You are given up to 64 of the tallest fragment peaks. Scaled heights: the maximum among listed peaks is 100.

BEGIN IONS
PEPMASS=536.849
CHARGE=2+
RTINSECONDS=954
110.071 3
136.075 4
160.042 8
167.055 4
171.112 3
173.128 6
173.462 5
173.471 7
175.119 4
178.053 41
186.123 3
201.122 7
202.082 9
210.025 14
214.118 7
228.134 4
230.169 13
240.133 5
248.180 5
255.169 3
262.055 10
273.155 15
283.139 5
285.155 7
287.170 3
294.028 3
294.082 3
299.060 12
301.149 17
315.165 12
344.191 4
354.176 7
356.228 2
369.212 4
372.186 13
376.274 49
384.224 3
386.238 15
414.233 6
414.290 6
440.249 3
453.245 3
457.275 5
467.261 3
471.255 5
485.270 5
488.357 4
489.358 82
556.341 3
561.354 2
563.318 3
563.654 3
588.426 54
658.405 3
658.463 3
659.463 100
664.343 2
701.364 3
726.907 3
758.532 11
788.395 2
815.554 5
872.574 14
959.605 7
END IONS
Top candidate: LSGGVAVIK(tmt)
Conf.: near certain
Lower-ranked matches: none
Elemental formula: C46[13C]4H90N11[15N]O13; Share of listed intensity explained: 66%; Backbone bonds with an ion: 8 of 8; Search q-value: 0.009; Species: Chaetomium thermophilum; Precursor neutral mass: 1071.683 Da
Assigned peaks: 171.112 internal VA, 173.128 a2+, 201.122 b2+, 202.082 internal SGG, 214.118 internal GGV, 228.134 internal GVA, 230.169 whole tag, 240.133 b3-H2O+, 285.155 internal GGVA, 287.170 a4+, 301.149 internal SGGV, 315.165 b4+, 376.274 y1+, 386.238 a5+, 414.233 b5+, 457.275 a6+, 467.261 b6-H2O+, 485.270 b6+, 489.358 y2+, 588.426 y3+, 659.463 y4+, 758.532 y5+, 815.554 y6+, 872.574 y7+, 959.605 y8+

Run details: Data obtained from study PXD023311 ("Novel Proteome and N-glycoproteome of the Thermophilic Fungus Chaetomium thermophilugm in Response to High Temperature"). Sample source (organism): Thermochaetoides thermophila. Experimental condition: strain: CGMCC 3.17990; material: mycelium; medium: CCM medium; time: 3 days growth; temperature: 30, 50 and 55 °C mixed in one TMT set; fraction: 10. Proteolysis was carried out with trypsin. Note that the data were acquired on Q Exactive Plus with HCD fragmentation.